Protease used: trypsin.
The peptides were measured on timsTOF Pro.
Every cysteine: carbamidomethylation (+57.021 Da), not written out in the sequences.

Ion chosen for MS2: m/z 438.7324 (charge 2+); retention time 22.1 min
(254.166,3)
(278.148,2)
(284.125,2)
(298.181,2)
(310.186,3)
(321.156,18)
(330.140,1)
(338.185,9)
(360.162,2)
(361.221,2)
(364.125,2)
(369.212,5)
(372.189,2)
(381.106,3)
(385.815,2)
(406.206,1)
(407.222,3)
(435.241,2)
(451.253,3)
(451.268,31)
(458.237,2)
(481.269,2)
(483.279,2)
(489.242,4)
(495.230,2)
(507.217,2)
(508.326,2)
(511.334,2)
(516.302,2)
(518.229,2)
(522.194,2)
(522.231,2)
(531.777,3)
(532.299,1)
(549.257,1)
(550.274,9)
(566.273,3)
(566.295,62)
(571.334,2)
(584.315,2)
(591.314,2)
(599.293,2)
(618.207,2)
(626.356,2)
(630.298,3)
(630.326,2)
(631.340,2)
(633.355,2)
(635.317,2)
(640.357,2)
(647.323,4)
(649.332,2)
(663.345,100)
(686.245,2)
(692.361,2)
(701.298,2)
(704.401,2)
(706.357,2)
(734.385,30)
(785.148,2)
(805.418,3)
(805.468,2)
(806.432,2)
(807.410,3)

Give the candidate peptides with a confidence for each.
AAAPDIYR (0.99)

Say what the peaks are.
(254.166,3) unknown
(278.148,2) unknown
(284.125,2) int(APD)
(298.181,2) unknown
(310.186,3) unknown
(321.156,18) y2-NH3
(330.140,1) unknown
(338.185,9) y2
(360.162,2) unknown
(361.221,2) unknown
(364.125,2) unknown
(369.212,5) unknown
(372.189,2) unknown
(381.106,3) unknown
(385.815,2) unknown
(406.206,1) unknown
(407.222,3) unknown
(435.241,2) unknown
(451.253,3) unknown
(451.268,31) y3
(458.237,2) unknown
(481.269,2) unknown
(483.279,2) unknown
(489.242,4) unknown
(495.230,2) unknown
(507.217,2) unknown
(508.326,2) unknown
(511.334,2) unknown
(516.302,2) unknown
(518.229,2) unknown
(522.194,2) unknown
(522.231,2) unknown
(531.777,3) unknown
(532.299,1) unknown
(549.257,1) unknown
(550.274,9) unknown
(566.273,3) unknown
(566.295,62) y4
(571.334,2) unknown
(584.315,2) unknown
(591.314,2) unknown
(599.293,2) unknown
(618.207,2) unknown
(626.356,2) unknown
(630.298,3) unknown
(630.326,2) unknown
(631.340,2) unknown
(633.355,2) unknown
(635.317,2) unknown
(640.357,2) unknown
(647.323,4) unknown
(649.332,2) unknown
(663.345,100) y5
(686.245,2) unknown
(692.361,2) unknown
(701.298,2) unknown
(704.401,2) unknown
(706.357,2) unknown
(734.385,30) y6
(785.148,2) unknown
(805.418,3) y7
(805.468,2) unknown
(806.432,2) unknown
(807.410,3) unknown

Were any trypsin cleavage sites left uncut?
Missed sites: 0.

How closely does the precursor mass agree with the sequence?
The calculated m/z comes out at 438.7323, for an error of +0.1 ppm.

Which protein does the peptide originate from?
Gluconate kinase (CCNA_00968, A0A0H3C6T3), residues 72 to 79.